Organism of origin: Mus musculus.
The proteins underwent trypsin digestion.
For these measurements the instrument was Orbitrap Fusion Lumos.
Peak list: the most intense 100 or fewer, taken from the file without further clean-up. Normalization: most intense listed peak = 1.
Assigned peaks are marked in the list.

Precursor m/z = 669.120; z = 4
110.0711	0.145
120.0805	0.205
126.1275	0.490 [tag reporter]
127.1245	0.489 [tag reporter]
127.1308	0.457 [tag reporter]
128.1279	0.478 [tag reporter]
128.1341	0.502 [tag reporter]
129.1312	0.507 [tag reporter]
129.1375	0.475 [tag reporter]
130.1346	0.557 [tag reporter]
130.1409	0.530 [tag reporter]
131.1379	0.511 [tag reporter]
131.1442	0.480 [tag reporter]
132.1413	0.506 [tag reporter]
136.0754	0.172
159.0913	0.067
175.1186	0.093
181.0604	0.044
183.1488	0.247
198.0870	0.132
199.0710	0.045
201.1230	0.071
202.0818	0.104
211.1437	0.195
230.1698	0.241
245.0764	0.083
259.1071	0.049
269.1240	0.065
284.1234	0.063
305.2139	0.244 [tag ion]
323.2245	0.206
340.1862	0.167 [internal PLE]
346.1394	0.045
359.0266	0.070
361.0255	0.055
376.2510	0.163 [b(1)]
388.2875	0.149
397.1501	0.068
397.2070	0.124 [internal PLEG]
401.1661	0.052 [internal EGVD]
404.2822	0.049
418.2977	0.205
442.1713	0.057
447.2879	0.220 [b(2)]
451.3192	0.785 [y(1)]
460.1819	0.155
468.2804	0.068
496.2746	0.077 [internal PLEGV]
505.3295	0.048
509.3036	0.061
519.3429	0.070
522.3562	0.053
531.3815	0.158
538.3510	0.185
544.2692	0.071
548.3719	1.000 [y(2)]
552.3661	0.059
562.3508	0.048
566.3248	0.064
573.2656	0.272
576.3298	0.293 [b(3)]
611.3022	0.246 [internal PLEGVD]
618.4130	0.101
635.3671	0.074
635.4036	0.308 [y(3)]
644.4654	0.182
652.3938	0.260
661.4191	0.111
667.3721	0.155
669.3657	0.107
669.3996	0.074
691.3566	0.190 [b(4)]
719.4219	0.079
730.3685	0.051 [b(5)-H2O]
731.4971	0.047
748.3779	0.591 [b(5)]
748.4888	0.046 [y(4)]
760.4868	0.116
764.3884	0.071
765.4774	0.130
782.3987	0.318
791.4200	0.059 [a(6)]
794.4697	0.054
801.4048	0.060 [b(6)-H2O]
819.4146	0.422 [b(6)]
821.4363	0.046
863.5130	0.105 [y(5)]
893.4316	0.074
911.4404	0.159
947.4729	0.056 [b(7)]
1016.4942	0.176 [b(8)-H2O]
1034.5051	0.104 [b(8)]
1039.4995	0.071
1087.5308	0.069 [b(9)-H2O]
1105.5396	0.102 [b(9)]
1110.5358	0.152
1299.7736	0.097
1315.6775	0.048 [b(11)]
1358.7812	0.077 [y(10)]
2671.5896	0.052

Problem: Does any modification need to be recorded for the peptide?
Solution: Yes, a TMTpro tag on the N-terminus, deamidation on N4 and a TMTpro tag on K21.

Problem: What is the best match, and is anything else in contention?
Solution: [TMTpro]-AAEN[Deamidated]GAQSAPLPLEGVDISPK[TMTpro] (confidence 99%)

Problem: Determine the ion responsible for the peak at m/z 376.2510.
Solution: m/z 376.2510, ion b(1), the first residue (A), charge 1+.

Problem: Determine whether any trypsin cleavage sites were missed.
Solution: The peptide contains none.

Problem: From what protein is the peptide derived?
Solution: Peptidyl-prolyl cis-trans isomerase FKBP4 (Fkbp4, P30416), residues 8 to 28.